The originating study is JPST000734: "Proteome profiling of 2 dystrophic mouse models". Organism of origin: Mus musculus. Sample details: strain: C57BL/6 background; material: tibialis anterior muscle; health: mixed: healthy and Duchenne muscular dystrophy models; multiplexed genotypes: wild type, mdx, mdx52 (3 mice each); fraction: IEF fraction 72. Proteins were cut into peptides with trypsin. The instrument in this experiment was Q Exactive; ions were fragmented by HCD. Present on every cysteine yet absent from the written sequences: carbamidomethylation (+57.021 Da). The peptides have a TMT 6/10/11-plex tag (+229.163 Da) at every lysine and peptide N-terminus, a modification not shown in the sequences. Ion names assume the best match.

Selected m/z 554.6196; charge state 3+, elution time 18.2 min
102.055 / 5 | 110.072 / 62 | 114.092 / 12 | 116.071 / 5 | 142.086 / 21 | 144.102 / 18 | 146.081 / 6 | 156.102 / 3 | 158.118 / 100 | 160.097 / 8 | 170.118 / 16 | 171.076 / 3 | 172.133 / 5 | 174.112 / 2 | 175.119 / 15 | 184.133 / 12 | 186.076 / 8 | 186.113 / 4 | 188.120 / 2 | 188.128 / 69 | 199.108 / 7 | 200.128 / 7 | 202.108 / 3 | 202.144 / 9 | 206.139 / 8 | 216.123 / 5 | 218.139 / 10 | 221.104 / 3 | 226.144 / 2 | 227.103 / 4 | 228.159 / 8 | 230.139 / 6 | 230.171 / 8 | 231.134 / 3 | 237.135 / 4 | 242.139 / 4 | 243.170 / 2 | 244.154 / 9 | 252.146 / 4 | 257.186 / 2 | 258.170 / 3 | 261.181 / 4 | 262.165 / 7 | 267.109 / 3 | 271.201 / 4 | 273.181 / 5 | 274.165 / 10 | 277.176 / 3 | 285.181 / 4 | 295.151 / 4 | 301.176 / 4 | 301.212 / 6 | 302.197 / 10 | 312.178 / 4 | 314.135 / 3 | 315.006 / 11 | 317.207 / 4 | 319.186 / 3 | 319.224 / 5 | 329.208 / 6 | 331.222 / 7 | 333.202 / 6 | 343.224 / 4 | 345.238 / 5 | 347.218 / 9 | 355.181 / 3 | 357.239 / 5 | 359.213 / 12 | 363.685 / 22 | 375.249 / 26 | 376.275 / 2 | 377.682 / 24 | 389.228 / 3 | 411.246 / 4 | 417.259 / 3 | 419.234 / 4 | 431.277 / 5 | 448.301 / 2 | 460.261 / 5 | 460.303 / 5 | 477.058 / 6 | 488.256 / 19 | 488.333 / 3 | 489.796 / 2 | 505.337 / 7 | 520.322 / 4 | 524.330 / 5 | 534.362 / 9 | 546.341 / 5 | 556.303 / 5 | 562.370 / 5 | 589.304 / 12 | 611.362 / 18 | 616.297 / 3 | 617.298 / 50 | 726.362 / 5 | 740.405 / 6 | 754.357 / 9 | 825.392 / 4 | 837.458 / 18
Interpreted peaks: 175.119: y1+, 312.178: y2+, 411.246: y3+, 524.330: y4+, 611.362: y5+, 740.405: y6+, 837.458: y7+, 419.234: y7++, 359.213: b1+, 488.256: b2+, 617.298: b3+, 754.357: b4+, 377.682: b4++, 825.392: b5+, 295.151: y2-NH3+, 331.222: a1+, 460.261: a2+, 589.304: a3+, 726.362: a4+, 314.135: PES internal, 102.055: imm E, 110.072: imm H, 230.171: whole tag
Proposed peptide: EEEHAPESIVHR
Certainty: 99%
Close rivals: none close
Modifications: only the fixed ones; Chemical formula: C68[13C]4H113N20[15N]O24; Theoretical neutral mass: 1660.8372 Da; Mass error: -0.1 ppm; Bond coverage: 11 of 11; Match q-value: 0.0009; Source protein: Cardiomyopathy-associated protein 5 (Cmya5, Q70KF4); Position in protein: 521-532; Protein's organism: Mus musculus; Precursor neutral mass: 1660.837 Da; Residues the ladder does not order: none